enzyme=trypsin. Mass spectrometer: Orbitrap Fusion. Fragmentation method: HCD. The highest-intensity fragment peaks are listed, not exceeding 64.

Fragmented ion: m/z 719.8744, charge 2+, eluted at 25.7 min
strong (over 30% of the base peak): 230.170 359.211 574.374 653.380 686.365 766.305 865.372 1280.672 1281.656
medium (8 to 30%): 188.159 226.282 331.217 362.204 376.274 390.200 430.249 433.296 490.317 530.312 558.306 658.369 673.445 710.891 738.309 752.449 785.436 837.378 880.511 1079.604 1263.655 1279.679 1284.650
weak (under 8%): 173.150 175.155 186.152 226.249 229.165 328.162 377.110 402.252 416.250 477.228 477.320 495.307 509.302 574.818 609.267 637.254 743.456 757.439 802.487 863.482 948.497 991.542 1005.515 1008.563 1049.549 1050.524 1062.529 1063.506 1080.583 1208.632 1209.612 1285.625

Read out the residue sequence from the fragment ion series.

For the precursor at m/z 719.8744 in charge state 2+, the neutral mass is 1437.734 Da.

y ladder from the C-terminus, baseline water + proton = 19.018:
y1 376.274: +357.256 = K(+229.16)
y2 477.320: +101.046 = T
y3 574.374: +97.054 = P
y4 673.445: +99.071 = V
y5 802.487: +129.042 = E
y7 1049.549: +247.062 = tentatively C(+57.02) + S, order unknown
Whole peptide (MH+) minus the last y ion: 389.19 = C(+57.02) with the terminal +229.16

b ladder, read from the N-terminal end, beginning with a proton (1.007):
b1 390.200: +389.193 = C(+57.02) with the terminal +229.16
b2 477.228: +87.028 = S
b3 637.254: +160.026 = C(+57.02)
b4 766.305: +129.051 = E
b5 865.372: +99.067 = V
Last b -> MH+ - H2O (whole peptide): 555.36 = an open gap

matched_peptide = (+229.16)-C(+57.02)SC(+57.02)EVPTK(+229.16); calculated_mass = 1437.736 Da.

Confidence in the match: 99%
Ion assignments: whole tag (230.170), a1 (362.204), y1 (376.274), internal-SC(+57.02)E (377.110), b1 (390.200), b2 (477.228), y2 (477.320), y3 (574.374), a3 (609.267), b3 (637.254), y4 (673.445), a4 (738.309), b4 (766.305), y5 (802.487), a5 (837.378), b5 (865.372), y7 (1049.549)